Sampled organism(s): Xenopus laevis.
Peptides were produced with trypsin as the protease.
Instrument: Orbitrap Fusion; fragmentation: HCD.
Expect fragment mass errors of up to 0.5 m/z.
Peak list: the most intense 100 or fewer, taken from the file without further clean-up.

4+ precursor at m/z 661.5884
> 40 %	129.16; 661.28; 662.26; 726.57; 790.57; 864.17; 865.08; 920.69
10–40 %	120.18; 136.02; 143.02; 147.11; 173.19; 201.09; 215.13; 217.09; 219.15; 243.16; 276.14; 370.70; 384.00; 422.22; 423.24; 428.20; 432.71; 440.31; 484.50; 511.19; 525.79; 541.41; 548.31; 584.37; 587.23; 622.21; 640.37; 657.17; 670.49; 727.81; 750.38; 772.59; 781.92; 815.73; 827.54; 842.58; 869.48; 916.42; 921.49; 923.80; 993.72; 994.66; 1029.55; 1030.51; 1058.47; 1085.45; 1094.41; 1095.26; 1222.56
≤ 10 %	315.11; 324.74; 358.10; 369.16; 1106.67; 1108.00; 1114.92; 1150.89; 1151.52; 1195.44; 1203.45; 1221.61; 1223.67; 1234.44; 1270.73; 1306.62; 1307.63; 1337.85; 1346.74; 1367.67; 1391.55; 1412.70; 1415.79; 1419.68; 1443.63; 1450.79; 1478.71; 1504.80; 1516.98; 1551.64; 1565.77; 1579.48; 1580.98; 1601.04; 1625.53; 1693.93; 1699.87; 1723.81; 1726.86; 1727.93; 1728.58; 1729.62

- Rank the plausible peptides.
  AANSLEAFIFETQDKLDQAEFKK [99%]

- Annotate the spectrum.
  y14^2+ (864.17), y1-H2O or b3^2+ (129.16), y15^2+ (920.69), y13^2+ (790.57), y18^2+ (1094.41), b2 (143.02), F immonium (120.18), y17^2+ (1029.55), y6 (750.38), y1 (147.11), y4^2+ (276.14), y5 (622.21), y3 (422.22), b7-NH3 (640.37), y12^3+ (484.50), b5-NH3 (440.31), y19^2+ (1150.89), y10 (1221.61), y9 (1106.67), y12 (1450.79), y10-H2O (1203.45), y14 (1726.86)